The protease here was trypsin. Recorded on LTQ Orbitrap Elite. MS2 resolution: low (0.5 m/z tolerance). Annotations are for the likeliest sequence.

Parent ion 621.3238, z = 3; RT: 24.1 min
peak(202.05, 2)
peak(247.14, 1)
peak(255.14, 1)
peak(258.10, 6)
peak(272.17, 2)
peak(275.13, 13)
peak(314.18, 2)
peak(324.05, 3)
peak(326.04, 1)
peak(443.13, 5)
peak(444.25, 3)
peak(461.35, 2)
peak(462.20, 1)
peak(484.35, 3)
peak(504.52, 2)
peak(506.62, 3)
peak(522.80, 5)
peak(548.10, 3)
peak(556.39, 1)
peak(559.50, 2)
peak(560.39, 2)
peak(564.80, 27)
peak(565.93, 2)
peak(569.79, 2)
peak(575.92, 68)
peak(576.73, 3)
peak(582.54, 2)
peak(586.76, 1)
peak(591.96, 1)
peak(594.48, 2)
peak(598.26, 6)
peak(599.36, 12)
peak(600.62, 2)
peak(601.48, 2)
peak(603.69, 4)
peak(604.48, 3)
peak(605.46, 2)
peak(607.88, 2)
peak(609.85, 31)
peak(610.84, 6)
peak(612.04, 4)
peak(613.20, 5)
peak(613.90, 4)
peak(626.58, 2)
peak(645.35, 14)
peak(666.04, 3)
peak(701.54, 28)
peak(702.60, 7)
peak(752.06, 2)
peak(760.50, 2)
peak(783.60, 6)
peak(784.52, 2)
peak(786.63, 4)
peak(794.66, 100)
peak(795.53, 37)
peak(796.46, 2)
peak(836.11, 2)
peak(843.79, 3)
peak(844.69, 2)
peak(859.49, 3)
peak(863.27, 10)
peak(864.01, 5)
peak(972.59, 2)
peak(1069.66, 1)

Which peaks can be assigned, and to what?
272.17 y2 +PR | 666.04 y12++ | 701.54 y13++ +A | 794.66 y14++ +W | 863.27 y15++ +H | 575.92 y15+++ | 275.13 b2 +HH | 609.85 b11++ | 443.13 b3-H2O | 613.20 b5-H2O

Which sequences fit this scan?
HHWAVSMTGVLSQRPR (0.99)

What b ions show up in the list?
b2 and b11.

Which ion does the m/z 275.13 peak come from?
m/z 275.13 is labelled b2, which refers to the first 2 residues (HH), charge 1+.